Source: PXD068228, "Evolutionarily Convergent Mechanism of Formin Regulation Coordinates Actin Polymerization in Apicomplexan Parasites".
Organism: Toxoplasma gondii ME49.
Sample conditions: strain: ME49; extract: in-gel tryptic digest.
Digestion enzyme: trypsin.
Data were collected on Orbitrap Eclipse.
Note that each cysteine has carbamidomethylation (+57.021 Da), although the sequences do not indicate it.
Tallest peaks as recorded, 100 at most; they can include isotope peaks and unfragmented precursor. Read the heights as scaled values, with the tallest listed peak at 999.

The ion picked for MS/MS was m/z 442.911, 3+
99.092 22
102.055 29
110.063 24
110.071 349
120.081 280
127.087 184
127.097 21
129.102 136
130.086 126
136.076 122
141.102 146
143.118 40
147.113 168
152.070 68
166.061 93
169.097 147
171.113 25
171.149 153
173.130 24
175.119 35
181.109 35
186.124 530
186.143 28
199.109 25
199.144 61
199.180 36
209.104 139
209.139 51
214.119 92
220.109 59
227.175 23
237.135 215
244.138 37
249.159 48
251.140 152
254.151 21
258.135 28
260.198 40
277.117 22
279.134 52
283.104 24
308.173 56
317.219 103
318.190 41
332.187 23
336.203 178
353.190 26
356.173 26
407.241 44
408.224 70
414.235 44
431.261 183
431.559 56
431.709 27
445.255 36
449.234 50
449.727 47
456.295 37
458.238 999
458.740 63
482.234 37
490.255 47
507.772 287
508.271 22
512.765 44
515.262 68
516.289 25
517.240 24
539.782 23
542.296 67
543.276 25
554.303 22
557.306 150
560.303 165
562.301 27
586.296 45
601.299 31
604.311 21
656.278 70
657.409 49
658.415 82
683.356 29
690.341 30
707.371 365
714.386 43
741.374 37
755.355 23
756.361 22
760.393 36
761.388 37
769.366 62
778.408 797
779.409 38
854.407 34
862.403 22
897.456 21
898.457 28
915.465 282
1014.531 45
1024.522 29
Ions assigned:
ion	m/z
y1	147.113
y2	260.198
y3	317.219
y4	431.261
y5	560.303
y6	707.371
y7	778.408
y8	915.465
y8 2+	458.238
y9	1014.531
y9 2+	507.772
y10 2+	557.306
b2	214.119
y1-H2O	129.102
y1-NH3	130.086
y4-NH3	414.235
y5-H2O	542.296
y5-NH3	543.276
y6-NH3	690.341
y7-H2O	760.393
y7-NH3	761.388
y8-H2O	897.456
y8-H2O 2+	449.234
y8-NH3 2+	449.727
a2	186.124
int GL-CO	143.118
int GL	171.113
int VV-CO	171.149
int HA-CO	181.109
int VV	199.144
int HA	209.104
int VH-CO	209.139
int VH	237.135
int FE	277.117
int VHA	308.173
int VVH	336.203
int HAF	356.173
int VVHA	407.241
immonium E	102.055
immonium H	110.071
immonium F	120.081
y8 2+ M+1	458.740
y9 2+ M+1	508.271
y7 M+1	779.409
Best candidate: NVVVHAFENGLK, probability 99%
Modified residues: none; Chemical formula: C60H95N17O17; Calculated monoisotopic mass: 1325.7092 Da; Bond coverage: 10 of 11; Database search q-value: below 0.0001; From protein: Rhoptry neck protein RON3 (RON3, S8EX30); Position in protein: 230-241; Organism: Toxoplasma gondii; Observed mass: 1325.711 Da; Residues the ladder does not order: N1-V2